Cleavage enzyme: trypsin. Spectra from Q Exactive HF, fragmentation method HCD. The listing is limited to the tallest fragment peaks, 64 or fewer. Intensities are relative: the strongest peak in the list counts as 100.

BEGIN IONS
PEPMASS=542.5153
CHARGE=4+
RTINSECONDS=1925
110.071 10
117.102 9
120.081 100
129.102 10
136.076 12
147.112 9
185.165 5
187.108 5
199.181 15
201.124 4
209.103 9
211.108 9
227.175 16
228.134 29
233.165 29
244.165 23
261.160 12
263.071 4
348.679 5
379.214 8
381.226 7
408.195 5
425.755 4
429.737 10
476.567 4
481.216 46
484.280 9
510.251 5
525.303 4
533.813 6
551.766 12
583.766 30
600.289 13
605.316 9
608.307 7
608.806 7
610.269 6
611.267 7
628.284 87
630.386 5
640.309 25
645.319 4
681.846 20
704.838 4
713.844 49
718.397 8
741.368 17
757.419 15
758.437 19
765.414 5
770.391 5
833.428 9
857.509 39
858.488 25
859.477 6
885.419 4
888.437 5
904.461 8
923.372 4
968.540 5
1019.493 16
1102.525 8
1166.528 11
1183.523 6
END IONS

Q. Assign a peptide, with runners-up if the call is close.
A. HATGNFIFIM(+15.99)DADLSHHPK
Confidence in the match: 99%

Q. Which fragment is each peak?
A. imm(F) 120.08, b6 628.28, y12 2+ 713.84, b5 481.22, y10 2+ 583.77, FI-CO internal 233.17, y11 2+ 640.31, y2 244.17, y12-CH4SO 2+ 681.85, b7 741.37, y9 1019.49, a6 600.29, y10-CH4SO 2+ 551.77, FI internal 261.16, y10 1166.53, y1-H2O 129.10, imm(H) 110.07, y5 605.32, y7 833.43, y1 147.11, b2 209.10, y8 904.46, y6 718.40, y10-CH4SO 1102.53, y3 381.23, y11-CH4SO 2+ iso1 608.81, y11-CH4SO 2+ 608.31, b6-H2O 610.27, b8 888.44, y13 2+ 770.39, y9 2+ 510.25, FIM(+15.99) internal 408.20, y12-H2O 2+ 704.84, M(+15.99)D internal 263.07, LS internal 201.12

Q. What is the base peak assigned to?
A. The ion imm(F) gives the peak at m/z 120.081; it corresponds to the immonium ion of phenylalanine.

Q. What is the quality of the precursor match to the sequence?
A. theoretical_mz=542.5152; error=+0.2 ppm.